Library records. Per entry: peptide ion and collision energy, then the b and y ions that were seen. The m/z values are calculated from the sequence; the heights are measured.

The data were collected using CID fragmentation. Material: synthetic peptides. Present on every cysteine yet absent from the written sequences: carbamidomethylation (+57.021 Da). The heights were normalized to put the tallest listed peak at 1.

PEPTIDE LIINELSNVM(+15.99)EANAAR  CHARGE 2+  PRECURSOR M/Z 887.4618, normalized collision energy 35
1078.495 = 1.00 (y(10)); 778.351 = 0.80 (y(7)); 991.463 = 0.46 (y(9))
1191.579 = 0.40 (y(11)); 996.572 = 0.32 (b(9)); 774.378 = 0.31 (y(14) 2+)
631.316 = 0.30 (y(6)); 877.420 = 0.28 (y(8)); 431.236 = 0.25 (y(4))
583.345 = 0.23 (b(5)); 696.429 = 0.20 (b(6)); 502.273 = 0.19 (y(5))
1343.688 = 0.14 (b(12)); 1434.664 = 0.13 (y(13)); 1143.608 = 0.11 (b(10))
1320.621 = 0.11 (y(12)); 1272.650 = 0.11 (b(11)); 317.193 = 0.10 (y(3))
717.836 = 0.10 (y(13) 2+); 1457.730 = 0.10 (b(13)); 1528.768 = 0.09 (b(14))
783.461 = 0.08 (b(7)); 1599.805 = 0.08 (b(15)); 340.259 = 0.04 (b(3))
454.302 = 0.04 (b(4)); 1547.748 = 0.03 (y(14)); 897.504 = 0.03 (b(8))
596.293 = 0.02 (y(11) 2+); 830.920 = 0.01 (y(15) 2+); 496.235 = 0.01 (y(9) 2+)
439.213 = 0.01 (y(8) 2+); 246.156 = 0.01 (y(2)); 1660.832 = 0.01 (y(15))

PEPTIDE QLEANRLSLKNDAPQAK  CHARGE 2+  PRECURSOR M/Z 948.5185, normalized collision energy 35
514.298 = 1.00 (y(5)); 1382.739 = 0.97 (b(12)); 884.489 = 0.45 (y(16) 2+)
1453.776 = 0.36 (b(13)); 443.261 = 0.34 (y(4)); 1454.807 = 0.29 (y(13))
763.426 = 0.22 (y(14) 2+); 1153.669 = 0.20 (b(10)); 743.368 = 0.20 (y(7))
1025.574 = 0.14 (b(9)); 871.463 = 0.12 (y(8)); 912.490 = 0.09 (b(8))
629.325 = 0.09 (y(6)); 825.458 = 0.09 (b(7)); 839.947 = 0.08 (b(15) 2+)
1071.579 = 0.07 (y(10)); 1267.712 = 0.06 (b(11)); 1184.663 = 0.06 (y(11))
712.374 = 0.05 (b(6)); 984.547 = 0.05 (y(9)); 827.947 = 0.04 (y(15) 2+)
727.392 = 0.03 (b(13) 2+); 1525.844 = 0.02 (y(14)); 346.208 = 0.02 (y(3))
1340.765 = 0.02 (y(12)); 670.886 = 0.01 (y(12) 2+); 442.230 = 0.01 (b(4))
577.338 = 0.01 (b(10) 2+); 371.193 = 0.01 (b(3)); 634.359 = 0.01 (b(11) 2+)
1654.887 = 0.01 (y(15)); 1550.828 = 0.01 (b(14)); 556.273 = 0.01 (b(5))
436.235 = 0.01 (y(8) 2+); 1749.924 = 0.01 (b(16)); 1678.887 = 0.01 (b(15))
513.291 = 0.01 (b(9) 2+); 536.293 = 0.01 (y(10) 2+); 1767.971 = 0.01 (y(16))

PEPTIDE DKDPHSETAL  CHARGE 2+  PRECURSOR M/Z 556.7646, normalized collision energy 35
491.217 = 1.00 (b(9) 2+); 754.373 = 0.77 (y(7)); 359.156 = 0.50 (b(3))
499.251 = 0.36 (y(9) 2+); 593.268 = 0.34 (b(5)); 869.400 = 0.26 (y(8))
455.699 = 0.16 (b(8) 2+); 809.342 = 0.15 (b(7)); 520.261 = 0.11 (y(5))
910.390 = 0.11 (b(8)); 657.320 = 0.11 (y(6)); 244.129 = 0.10 (b(2))
680.300 = 0.10 (b(6)); 433.229 = 0.09 (y(4)); 981.427 = 0.08 (b(9))
304.187 = 0.06 (y(3)); 203.139 = 0.05 (y(2)); 405.175 = 0.02 (b(7) 2+)
435.204 = 0.01 (y(8) 2+); 297.138 = 0.01 (b(5) 2+); 377.690 = 0.01 (y(7) 2+)
997.495 = 0.01 (y(9))

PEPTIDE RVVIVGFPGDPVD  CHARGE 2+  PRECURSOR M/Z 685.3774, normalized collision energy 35
771.488 = 1.00 (b(7)); 599.267 = 0.88 (y(6)); 1040.589 = 0.30 (b(10))
618.859 = 0.25 (b(12) 2+); 567.398 = 0.22 (b(5)); 803.357 = 0.19 (y(8))
569.324 = 0.12 (b(11) 2+); 330.166 = 0.12 (y(3)); 902.425 = 0.08 (y(9))
468.329 = 0.08 (b(4)); 1015.509 = 0.03 (y(10)); 624.419 = 0.03 (b(6))
355.245 = 0.02 (b(3)); 746.336 = 0.02 (y(7)); 925.562 = 0.02 (b(9))
445.193 = 0.01 (y(4)); 868.540 = 0.01 (b(8)); 520.798 = 0.01 (b(10) 2+)
1137.641 = 0.01 (b(11)); 502.214 = 0.01 (y(5)); 1114.578 = 0.01 (y(11))
256.177 = 0.01 (b(2)); 233.113 = 0.01 (y(2)); 463.285 = 0.01 (b(9) 2+)
386.247 = 0.01 (b(7) 2+); 1236.710 = 0.01 (b(12)); 434.774 = 0.01 (b(8) 2+)